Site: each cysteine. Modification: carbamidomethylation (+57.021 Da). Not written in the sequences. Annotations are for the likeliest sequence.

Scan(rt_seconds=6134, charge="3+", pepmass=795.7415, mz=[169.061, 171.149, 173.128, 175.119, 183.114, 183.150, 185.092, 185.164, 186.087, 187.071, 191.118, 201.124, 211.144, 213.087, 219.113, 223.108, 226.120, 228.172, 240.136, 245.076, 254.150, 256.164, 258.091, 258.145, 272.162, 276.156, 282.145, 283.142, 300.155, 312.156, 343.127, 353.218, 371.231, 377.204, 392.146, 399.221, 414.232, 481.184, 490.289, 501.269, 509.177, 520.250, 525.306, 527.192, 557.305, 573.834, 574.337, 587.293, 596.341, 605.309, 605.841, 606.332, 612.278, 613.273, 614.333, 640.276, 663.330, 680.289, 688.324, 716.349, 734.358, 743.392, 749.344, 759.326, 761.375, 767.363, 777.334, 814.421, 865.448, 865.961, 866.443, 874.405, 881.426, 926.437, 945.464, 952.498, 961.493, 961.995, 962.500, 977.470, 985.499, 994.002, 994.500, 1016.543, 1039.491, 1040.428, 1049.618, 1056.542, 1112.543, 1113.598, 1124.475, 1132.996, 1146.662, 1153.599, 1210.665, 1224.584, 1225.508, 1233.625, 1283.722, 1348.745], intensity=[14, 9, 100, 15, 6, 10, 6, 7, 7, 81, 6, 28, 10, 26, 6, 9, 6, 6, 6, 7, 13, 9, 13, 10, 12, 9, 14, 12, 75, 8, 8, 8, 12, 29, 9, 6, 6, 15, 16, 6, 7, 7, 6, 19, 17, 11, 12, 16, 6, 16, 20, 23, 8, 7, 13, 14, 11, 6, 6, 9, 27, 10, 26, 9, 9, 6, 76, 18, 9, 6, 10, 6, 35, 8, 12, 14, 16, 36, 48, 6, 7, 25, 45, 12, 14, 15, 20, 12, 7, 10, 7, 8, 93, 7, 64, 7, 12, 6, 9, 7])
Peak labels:
y11-64 1146.66
b2 187.07
b3 300.16
y11 1210.67
y18-64^2+i 962.50
y18^2+i 994.50
y18-64^2 962.00
y18^2 994.00
y11^2 605.84
int(PCGPD) 527.19
y10^2 557.31
y1 175.12
b2-18 169.06
b3-18 282.15
int(PCGPDL) 640.28
a3 272.16
a4 371.23
y17^2 945.46
y11-64^2+i 574.34
y9 1016.54
y11-64^2 573.83
y10 1113.60
y12-64 1283.72
y16^2 865.45
y18-17^2 985.50
b4 399.22
y10-64^2 525.31
Possible peptides:
- EGLVPCGPDLHPPPGSM[Oxidation]IQVLR (90%)
Elemental formula: C104H169N29O31S2
Calculated mass: 2384.1981 Da
Precursor error: +1.9 ppm
Matched intensity: 42%
Organism: Cupriavidus metallidurans
Observed mass: 2384.203 Da
Order not fixed by the main ion series: E1-G2, G7-H11, P14-L21

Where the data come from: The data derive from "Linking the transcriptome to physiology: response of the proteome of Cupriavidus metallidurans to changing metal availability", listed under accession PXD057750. Sample species: Cupriavidus metallidurans CH34. Experimental condition: medium: Tris-buffered mineral salt medium with sodium gluconate. Enzyme: trypsin. Acquisition: HCD on Orbitrap Exploris 480.